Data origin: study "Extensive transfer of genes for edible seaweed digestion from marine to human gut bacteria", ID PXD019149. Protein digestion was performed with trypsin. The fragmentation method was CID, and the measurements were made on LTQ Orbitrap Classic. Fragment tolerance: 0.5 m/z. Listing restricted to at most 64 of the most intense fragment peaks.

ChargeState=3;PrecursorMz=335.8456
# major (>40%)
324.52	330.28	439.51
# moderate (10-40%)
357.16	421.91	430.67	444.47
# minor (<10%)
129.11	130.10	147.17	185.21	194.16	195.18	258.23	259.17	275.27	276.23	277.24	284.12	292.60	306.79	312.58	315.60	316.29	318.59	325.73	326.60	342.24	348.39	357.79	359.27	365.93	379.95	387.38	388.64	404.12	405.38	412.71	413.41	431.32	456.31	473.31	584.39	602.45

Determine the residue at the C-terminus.
Lysine (K)

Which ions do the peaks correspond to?
147.17 is y_1 +K; 276.23 is y_2 +E; 405.38 is y_3 +E; 324.52 is y_5++ +NK; 439.51 is y_7++ +TE; 359.27 is b_3 +KTE; 365.93 is b_6++ +NKE; 129.11 is y_1-H2O; 342.24 is b_3-NH3; 357.16 is b_6-H2O++ or b_6-NH3++; 330.28 is p-H2O+++

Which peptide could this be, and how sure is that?
KTENKEEK
Posterior probability: 99%

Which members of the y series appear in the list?
y1, y2, y3, y5 and y7.

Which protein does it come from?
Heat shock protein Hsp20 (ERS852557_02001, A0A174RZ40), residues 74 to 81; it is shared, with other genes numbering 2.

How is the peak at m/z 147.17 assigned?
m/z 147.17: y_1, the last residue (K), charge 1+.